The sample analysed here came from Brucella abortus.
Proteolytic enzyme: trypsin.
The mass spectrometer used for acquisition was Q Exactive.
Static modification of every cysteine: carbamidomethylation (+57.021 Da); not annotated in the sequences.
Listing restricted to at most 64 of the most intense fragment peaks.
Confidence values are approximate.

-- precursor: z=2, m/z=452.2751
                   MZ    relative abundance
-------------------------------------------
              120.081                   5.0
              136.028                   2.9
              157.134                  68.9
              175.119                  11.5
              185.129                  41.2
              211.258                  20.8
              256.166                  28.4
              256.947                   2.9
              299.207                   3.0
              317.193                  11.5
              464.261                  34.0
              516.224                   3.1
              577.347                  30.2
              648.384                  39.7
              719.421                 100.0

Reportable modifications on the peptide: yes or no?
Modifications to report: none.

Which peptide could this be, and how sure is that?
1. ALAALFAAR: 0.99

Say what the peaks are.
175.119,y1+
317.193,y3+
464.261,y4+
577.347,y5+
648.384,y6+
719.421,y7+
185.129,b2+
256.166,b3+
157.134,a2+
120.081,F immonium